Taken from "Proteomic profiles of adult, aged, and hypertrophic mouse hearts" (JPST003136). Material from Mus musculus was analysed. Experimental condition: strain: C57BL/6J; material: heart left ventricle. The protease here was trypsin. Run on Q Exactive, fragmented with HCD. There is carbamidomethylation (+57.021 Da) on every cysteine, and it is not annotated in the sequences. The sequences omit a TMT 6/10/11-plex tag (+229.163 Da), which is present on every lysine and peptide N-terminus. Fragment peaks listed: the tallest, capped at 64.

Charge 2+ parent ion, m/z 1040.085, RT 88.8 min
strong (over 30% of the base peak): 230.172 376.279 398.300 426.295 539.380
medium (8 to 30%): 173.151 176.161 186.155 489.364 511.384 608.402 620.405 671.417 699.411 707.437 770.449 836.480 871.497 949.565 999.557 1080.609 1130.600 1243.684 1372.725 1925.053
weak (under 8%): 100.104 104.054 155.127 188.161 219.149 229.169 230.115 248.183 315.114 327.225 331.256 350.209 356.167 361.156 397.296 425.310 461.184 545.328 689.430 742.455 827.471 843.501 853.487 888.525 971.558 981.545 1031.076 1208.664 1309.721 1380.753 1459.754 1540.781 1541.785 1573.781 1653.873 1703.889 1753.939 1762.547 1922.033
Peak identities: 376.279: y1+, 489.364: y2+, 620.405: y3+, 707.437: y4+, 836.480: y5+, 949.565: y6+, 1080.609: y7+, 1208.664: y8+, 1309.721: y9+, 1380.753: y10+, 1540.781: y11+, 1653.873: y12+, 327.225: b1+, 426.295: b2+, 539.380: b3+, 699.411: b4+, 770.449: b5+, 871.497: b6+, 999.557: b7+, 1130.600: b8+, 1243.684: b9+, 1372.725: b10+, 1459.754: b11+, 1703.889: b13+, 689.430: y4-H2O+, 853.487: b6-H2O+, 981.545: b7-H2O+, 1573.781: b12-NH3+, 398.300: a2+, 511.384: a3+, 671.417: a4+, 742.455: a5+, 843.501: a6+, 971.558: a7+, 1031.076: precursor-H2O++, 230.115: internal TQ, 361.156: internal TQM, 461.184: internal CATQ, 104.054: immonium M, 230.172: tag ion
Candidate: PVICATQMLESMIK - probable
PTMs: only the fixed ones
Theoretical neutral mass: 2078.1344 Da
Intensity explained: 85%
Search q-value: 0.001
From protein: Pyruvate kinase PKM (Pkm, P52480)
Position in protein: 323-336
Species: Mus musculus
Residues whose order the peaks leave open: none